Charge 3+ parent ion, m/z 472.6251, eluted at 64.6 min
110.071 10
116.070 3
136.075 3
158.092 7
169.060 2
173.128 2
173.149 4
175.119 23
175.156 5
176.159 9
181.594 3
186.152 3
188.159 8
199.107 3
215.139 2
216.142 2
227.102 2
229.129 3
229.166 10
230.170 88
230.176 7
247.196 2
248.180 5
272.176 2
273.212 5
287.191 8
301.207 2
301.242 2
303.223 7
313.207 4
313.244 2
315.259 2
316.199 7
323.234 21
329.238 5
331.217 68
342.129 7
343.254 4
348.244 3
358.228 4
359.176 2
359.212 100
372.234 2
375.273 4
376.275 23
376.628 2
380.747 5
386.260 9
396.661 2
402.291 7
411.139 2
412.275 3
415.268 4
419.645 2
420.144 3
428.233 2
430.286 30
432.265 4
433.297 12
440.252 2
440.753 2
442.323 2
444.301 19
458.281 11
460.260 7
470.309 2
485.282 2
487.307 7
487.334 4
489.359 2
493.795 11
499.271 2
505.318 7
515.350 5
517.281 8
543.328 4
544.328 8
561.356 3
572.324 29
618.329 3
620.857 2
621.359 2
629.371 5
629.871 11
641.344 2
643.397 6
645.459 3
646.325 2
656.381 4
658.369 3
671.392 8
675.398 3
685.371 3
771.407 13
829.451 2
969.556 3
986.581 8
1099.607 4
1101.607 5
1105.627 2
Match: (tmt)-TVPEDIK(tmt)R
Estimated confidence: fairly high
Modifications: a TMT 6/10/11-plex tag on the N-terminus and a TMT 6/10/11-plex tag on K7
Molecular formula: C57[13C]8H112N14[15N]2O18
Share of listed intensity explained: 40%
Residues whose order the peaks leave open: P3-E4, I6-K7
Ions assigned:
m/z 230.170: whole tag
m/z 331.217: b1
m/z 430.286: b2
m/z 175.119: y1
m/z 323.234: y3++
m/z 771.407: b5
m/z 493.795: y6++
m/z 986.581: y6
m/z 342.129: int(PED)
m/z 402.291: a2
m/z 158.092: y1-NH3
m/z 303.223: a1
m/z 515.350: y2-NH3
m/z 380.747: y4++
m/z 656.381: b4
m/z 543.328: y7++
m/z 412.275: b2-H2O
m/z 969.556: y6-NH3
m/z 645.459: y3
m/z 372.234: y4-NH3++
m/z 485.282: y6-NH3++

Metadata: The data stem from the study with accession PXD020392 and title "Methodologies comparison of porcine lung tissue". Organism(s): Sus scrofa domesticus. Sample details: material: lung tissue; tmt mix: control and hydrogen sulfide inhalation lung samples; fraction: fraction 4. The sample was digested using trypsin. For these measurements the instrument was Orbitrap Fusion Lumos and fragmentation was done by HCD.